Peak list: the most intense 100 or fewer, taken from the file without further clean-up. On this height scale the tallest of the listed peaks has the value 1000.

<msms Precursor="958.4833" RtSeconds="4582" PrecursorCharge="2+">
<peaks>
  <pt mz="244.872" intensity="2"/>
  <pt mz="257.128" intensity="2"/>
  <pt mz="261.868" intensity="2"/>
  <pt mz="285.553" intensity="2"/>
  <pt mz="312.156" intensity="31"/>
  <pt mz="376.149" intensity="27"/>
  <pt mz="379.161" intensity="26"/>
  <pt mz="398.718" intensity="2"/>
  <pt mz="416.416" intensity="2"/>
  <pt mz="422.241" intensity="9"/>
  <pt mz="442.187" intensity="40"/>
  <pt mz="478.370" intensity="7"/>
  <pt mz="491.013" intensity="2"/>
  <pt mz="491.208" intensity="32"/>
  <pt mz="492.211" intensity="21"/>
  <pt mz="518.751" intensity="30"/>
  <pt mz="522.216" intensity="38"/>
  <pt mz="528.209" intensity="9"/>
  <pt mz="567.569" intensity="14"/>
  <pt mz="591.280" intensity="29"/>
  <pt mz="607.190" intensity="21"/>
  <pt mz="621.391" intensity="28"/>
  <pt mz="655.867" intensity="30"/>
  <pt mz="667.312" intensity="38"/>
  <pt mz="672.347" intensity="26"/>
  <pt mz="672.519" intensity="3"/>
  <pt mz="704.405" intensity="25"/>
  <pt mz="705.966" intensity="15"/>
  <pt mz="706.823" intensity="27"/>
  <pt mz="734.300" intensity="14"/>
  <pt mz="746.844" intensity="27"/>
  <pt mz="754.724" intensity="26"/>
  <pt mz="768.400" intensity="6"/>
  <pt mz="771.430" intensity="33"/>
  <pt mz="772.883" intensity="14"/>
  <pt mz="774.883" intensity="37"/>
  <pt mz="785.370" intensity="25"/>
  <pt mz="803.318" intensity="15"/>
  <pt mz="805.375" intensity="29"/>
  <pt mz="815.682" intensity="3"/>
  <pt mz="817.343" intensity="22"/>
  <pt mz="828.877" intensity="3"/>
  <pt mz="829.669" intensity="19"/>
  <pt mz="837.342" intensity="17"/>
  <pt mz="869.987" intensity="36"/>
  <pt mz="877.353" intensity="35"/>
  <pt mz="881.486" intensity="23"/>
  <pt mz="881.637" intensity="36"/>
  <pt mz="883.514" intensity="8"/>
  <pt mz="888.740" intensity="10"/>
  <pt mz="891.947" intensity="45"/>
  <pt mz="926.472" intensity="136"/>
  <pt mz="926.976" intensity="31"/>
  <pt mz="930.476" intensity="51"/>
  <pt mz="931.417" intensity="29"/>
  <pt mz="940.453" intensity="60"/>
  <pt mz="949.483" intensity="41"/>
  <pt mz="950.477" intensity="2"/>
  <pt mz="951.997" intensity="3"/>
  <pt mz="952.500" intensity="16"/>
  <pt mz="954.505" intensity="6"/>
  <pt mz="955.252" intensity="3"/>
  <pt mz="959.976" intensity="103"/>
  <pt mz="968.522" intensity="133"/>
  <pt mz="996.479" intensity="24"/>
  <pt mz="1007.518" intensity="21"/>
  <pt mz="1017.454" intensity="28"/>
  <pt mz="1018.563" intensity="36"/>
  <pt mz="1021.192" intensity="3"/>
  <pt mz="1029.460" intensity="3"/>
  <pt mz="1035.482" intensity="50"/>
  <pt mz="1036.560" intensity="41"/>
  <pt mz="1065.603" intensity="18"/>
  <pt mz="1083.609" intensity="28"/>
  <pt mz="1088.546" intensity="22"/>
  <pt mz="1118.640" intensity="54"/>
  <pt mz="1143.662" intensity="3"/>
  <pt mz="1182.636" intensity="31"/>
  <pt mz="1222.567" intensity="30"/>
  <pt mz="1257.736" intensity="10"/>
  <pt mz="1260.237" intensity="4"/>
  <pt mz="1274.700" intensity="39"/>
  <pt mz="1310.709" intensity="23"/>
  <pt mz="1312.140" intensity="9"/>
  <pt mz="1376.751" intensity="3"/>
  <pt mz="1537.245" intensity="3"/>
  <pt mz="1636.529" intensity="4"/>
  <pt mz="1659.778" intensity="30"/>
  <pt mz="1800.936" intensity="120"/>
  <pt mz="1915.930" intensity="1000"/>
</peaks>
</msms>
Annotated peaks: 376.149 b3 | 422.241 y3 | 522.216 internal YTEQ | 655.867 y11^2+ | 704.405 y6-CH4SO | 734.300 b6 | 768.400 y6 | 817.343 b7-H2O | 881.486 y7 | 891.947 y15-H2O^2+ | 926.472 precursor-CH4SO^2+ | 926.976 precursor-CH4SO^2+ 13C | 931.417 b8-NH3 | 949.483 precursor-H2O^2+ | 968.522 y8 | 1017.454 b9-H2O | 1035.482 b9 | 1182.636 y10 | 1310.709 y11 | 1800.936 y15
Call: DPYTEQTISLFQAM[Oxidation]KK
Chance of being right: 90%
Mods: oxidation on M14
Chemical formula: C85H134N20O28S
Precursor mass error: +6.4 ppm
Backbone bonds with an ion: 8 of 15
Species: Homo sapiens
Order taken from the database: P2-Y3, T4-E5, T7-I8, F11-A13, M14-K16

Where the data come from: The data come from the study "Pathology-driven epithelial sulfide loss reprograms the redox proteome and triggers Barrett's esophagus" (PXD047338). The material is from Homo sapiens. Digested with trypsin. Which instrument? timsTOF Pro 2.